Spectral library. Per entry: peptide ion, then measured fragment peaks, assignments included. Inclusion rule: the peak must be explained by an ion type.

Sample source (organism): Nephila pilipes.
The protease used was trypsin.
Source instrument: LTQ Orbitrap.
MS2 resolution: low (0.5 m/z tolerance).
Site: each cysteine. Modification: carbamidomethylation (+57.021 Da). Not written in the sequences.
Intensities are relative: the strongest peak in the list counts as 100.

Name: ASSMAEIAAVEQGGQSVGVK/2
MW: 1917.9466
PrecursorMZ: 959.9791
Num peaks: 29
303.27 43 y3
489.33 17 y5
617.40 31 y6
674.46 36 y7
731.43 38 y8
736.69 50 y15^2
761.34 39 b8
814.17 19 b9-18
832.04 42 b9
859.37 37 y9
913.19 28 b10-18
931.24 95 b10
932.28 14 b10 isotope
950.96 20 precursor-18^2
988.42 99 y10
1042.30 33 b11-18
1060.33 40 b11
1087.61 31 y11
1158.46 57 y12
1188.28 75 b12
1229.60 47 y13
1245.19 35 b13
1302.55 54 b14
1342.37 26 y14
1430.39 100 b15
1517.40 23 b16
1588.53 18 a17
1598.54 70 b17-18
1772.56 38 b19
Confidence in the match: high, 99%

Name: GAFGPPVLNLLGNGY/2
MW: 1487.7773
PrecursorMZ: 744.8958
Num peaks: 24
333.08 4 b4
392.19 38 y4-18
410.11 16 y4
523.41 9 y5
626.18 63 b7
636.41 5 y6
711.39 6 a8
721.43 29 b8-18
732.36 11 y7-18
735.55 15 precursor-18^2
853.37 7 b9
863.33 50 y8
949.32 7 b10-17
966.36 28 b10
1061.52 6 b11-18
1079.43 100 b11
1139.55 5 y11-17
1156.59 16 y11
1196.69 10 y12-17
1213.60 47 y12
1233.60 4 b13-17
1250.78 10 b13
1289.59 5 b14-18
1307.62 10 b14
Confidence in the match: high, 99%

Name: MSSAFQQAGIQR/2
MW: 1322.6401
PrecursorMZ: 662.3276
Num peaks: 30
303.35 30 y2
359.05 5 b4-18
377.26 9 b4
473.24 93 y4
474.42 12 y4 isotope
496.31 5 a5
506.12 10 b5-18
524.28 20 b5
544.33 88 y5
553.28 27 y10^2
596.89 17 y11^2
634.29 21 b6-18
652.12 25 b6
653.46 61 precursor-18^2
672.42 47 y6
673.42 6 y6 isotope
783.45 10 y7-17
800.48 100 y7
801.55 14 y7 isotope
833.31 27 b8-18
851.42 25 b8
908.52 19 b9
930.59 7 y8-17
947.43 54 y8
948.45 5 y8 isotope
1018.62 44 y9
1021.30 39 b10
1022.30 7 b10 isotope
1105.49 9 y10
1132.54 8 b11-17
Confidence in the match: high, 99%